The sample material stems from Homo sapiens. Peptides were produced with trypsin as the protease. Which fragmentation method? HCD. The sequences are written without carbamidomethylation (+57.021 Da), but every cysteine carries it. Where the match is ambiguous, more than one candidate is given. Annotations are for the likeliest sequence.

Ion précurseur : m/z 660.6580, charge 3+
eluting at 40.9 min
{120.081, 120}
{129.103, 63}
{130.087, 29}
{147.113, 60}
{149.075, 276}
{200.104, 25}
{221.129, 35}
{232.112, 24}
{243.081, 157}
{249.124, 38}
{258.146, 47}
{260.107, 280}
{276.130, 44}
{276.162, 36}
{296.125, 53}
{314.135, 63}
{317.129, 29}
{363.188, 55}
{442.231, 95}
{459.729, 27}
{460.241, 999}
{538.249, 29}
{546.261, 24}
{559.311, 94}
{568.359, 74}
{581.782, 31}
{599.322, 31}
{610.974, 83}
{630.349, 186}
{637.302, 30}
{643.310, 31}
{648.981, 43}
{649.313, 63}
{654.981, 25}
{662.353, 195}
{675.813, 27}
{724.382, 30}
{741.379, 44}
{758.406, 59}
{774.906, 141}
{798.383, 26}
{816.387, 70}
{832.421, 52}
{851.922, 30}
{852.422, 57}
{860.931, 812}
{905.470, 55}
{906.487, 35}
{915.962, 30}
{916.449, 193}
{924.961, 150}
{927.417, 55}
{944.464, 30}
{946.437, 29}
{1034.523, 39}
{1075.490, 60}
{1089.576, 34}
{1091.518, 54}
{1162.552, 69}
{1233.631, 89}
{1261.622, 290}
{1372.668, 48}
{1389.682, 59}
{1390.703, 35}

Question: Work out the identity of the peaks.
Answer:
* 147.113 = y(1) +K
* 363.188 = y(3) +SE
* 460.241 = y(4) +P
* 559.311 = y(5) +V
* 630.349 = y(6) +A
* 758.406 = y(7) +Q
* 905.470 = y(8) +F
* 1034.523 = y(9) +E
* 724.382 = y(13)^2
* 774.906 = y(14)^2 +T
* 832.421 = y(15)^2 +D
* 860.931 = y(16)^2 +G
* 924.961 = y(17)^2 +Q
* 260.107 = b(2) +MQ
* 317.129 = b(3) +G
* 946.437 = b(9)
* 1075.490 = b(10) +E
* 538.249 = b(10)^2
* 675.813 = b(12)^2 +FQ
* 129.103 = y(1)-H2O
* 130.087 = y(1)-NH3
* 258.146 = y(2)-H2O
* 442.231 = y(4)-H2O
* 741.379 = y(7)-NH3
* 851.922 = y(16)-H2O^2
* 852.422 = y(16)-NH3^2
* 915.962 = y(17)-H2O^2
* 916.449 = y(17)-NH3^2
* 243.081 = b(2)-NH3
* 232.112 = a(2)
* 654.981 = prec-NH3^3
* 200.104 = QA internal
* 296.125 = PSE-H2O internal
* 314.135 = PSE internal
* 120.081 = imm F

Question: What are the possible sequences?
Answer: MQGDTSRGIEFQAVPSEK, high, 99%

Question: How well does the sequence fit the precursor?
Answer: Compared with the calculated m/z (660.6546), the error amounts to +5.2 ppm.

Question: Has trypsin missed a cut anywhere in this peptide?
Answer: The missed-cleavage count is 1, with no cut after R7.